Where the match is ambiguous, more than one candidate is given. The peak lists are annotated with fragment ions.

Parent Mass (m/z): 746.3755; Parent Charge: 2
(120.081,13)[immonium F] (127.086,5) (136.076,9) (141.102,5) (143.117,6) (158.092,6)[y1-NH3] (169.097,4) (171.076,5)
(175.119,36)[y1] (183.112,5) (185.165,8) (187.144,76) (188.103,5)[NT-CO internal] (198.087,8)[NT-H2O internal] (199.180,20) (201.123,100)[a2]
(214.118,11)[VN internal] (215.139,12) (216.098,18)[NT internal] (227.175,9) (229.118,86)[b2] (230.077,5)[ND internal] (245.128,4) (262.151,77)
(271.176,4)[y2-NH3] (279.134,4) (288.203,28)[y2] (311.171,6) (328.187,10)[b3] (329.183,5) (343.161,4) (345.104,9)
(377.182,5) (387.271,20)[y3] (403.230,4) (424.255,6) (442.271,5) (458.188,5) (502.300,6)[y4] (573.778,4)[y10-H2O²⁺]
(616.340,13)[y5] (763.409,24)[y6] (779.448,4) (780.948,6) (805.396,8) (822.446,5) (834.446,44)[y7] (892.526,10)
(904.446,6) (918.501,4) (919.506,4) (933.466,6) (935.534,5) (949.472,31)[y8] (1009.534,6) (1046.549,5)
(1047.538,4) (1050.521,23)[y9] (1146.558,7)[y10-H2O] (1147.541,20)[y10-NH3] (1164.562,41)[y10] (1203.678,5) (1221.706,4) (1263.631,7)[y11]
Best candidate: DLVNTDAFNDVLR [high, 99%]
Mods: none; Precursor error: -0.0 ppm; Neutral mass: 1490.736 Da; Residues the ladder does not order: D1-L2

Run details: Protein cleavage by trypsin.